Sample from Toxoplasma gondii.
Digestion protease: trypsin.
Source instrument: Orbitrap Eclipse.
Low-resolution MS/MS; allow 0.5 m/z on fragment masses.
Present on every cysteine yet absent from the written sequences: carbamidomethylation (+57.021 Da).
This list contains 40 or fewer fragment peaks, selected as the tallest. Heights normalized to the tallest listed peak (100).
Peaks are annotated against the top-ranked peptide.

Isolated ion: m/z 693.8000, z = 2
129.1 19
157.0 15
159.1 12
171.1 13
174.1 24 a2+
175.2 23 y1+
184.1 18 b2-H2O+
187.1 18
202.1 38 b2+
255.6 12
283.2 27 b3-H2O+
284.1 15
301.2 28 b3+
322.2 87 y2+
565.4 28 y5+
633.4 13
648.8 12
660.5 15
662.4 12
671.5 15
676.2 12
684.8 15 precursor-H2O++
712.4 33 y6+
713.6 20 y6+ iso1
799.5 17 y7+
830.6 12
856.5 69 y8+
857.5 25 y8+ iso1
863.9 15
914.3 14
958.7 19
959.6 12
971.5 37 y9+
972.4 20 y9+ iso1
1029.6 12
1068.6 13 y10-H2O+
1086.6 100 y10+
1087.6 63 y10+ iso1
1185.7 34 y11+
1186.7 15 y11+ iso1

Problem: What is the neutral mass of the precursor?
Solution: Taking the proton mass 1.00728 off the m/z and then multiplying by 2 gives 1385.585 Da.

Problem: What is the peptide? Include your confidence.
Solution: NSVDDGSFGADFR
Confidence: very high

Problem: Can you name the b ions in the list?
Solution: b2 and b3.

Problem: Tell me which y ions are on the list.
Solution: y1, y2, y5, y6, y7, y8, y9, y10 and y11.